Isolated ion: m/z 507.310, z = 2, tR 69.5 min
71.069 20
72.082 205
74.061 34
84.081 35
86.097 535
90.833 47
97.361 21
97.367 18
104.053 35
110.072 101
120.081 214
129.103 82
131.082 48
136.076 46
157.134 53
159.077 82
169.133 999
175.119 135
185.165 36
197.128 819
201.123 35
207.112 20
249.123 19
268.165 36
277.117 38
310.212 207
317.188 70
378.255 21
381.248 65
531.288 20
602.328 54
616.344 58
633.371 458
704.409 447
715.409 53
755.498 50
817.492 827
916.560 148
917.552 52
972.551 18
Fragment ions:
175.119 y1 +R
633.371 y5
317.188 y5²⁺
704.409 y6 +A
817.492 y7 +I
916.560 y8 +V
197.128 b2 +PV
310.212 b3 +I
381.248 b4 +A
616.344 y5-NH3
169.133 a2
249.123 internal FT
72.082 immonium V
74.061 immonium T
86.097 immonium L/I
120.081 immonium F
First choice: PVIAPFTLR (confidence 99%)
Calculated mass: 1012.6070 Da | Matched intensity: 84% | Source protein: OmpA/MotB domain protein (Pden_0626, A1AZP4) | Taxon: Paracoccus denitrificans | Observed mass: 1012.605 Da | Order not shown by the fragments: P5-L8

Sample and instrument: The analysed material came from Paracoccus denitrificans SD1. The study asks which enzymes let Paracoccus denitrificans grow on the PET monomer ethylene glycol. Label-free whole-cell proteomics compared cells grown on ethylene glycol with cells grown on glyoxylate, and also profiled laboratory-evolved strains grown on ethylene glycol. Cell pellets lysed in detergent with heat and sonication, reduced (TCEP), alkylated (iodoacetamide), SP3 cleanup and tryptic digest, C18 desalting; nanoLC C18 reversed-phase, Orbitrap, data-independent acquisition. Digest: trypsin. For these measurements the instrument was Orbitrap Exploris 480 and fragmentation was done by HCD.